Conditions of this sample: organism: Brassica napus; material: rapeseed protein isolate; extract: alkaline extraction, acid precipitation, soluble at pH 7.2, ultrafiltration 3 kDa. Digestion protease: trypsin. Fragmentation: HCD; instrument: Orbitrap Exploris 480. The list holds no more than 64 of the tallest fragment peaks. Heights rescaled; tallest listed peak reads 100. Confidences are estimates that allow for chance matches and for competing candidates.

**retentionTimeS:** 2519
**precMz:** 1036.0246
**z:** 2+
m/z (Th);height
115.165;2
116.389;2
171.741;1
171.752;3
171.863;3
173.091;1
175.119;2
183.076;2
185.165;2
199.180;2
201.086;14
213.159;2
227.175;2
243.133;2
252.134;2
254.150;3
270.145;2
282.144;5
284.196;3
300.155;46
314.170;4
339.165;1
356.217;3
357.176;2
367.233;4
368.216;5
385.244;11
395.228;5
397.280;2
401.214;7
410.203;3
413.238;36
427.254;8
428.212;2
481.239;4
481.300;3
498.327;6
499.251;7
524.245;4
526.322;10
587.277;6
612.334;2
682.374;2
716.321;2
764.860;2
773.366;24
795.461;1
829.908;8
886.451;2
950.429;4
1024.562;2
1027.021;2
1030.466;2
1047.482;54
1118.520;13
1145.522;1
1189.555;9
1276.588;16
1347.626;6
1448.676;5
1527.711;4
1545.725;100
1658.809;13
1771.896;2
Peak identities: 1545.725 is y15+, 1047.482 is y9+, 300.155 is b3+, 413.238 is b4+, 773.366 is y15++, 1276.588 is y12+, 201.086 is b2+, 1658.809 is y16+, 1118.520 is y10+, 385.244 is a4+, 526.322 is b5+, 1189.555 is y11+, 829.908 is y16++, 401.214 is y3+, 499.251 is internal PTASAA, 498.327 is a5+, 1347.626 is y13+, 587.277 is y5+, 282.144 is b3-H2O+, 395.228 is b4-H2O+, 1448.676 is y14+, 950.429 is y8+, 1527.711 is y15-H2O+, 284.196 is internal AVI, 175.119 is y1+, 213.159 is internal VI, 428.212 is internal PTASA, 716.321 is y6+, 227.175 is internal IL, 1024.562 is b11+, 357.176 is internal PTAS, 252.134 is internal PTA-H2O, 397.280 is internal AVIL, 1771.896 is y17+, 1030.466 is y9-NH3+, 183.076 is b2-H2O+, 886.451 is y17++, 199.180 is internal IL-CO, 270.145 is internal PTA, 185.165 is internal VI-CO, 1027.021 is prec-H2O++, 764.860 is y15-NH3++, 795.461 is b8+, 173.091 is a2+
Peptide call: EAVILPTASAAPPHEGEPER 0.99
PTMs: none; Calculated monoisotopic mass: 2070.0382 Da; Bond coverage: 15 of 19; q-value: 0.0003; Precursor neutral mass: 2070.035 Da; Stretches of unproven order: E1-A2, P13-H14, G16-E17, P18-E19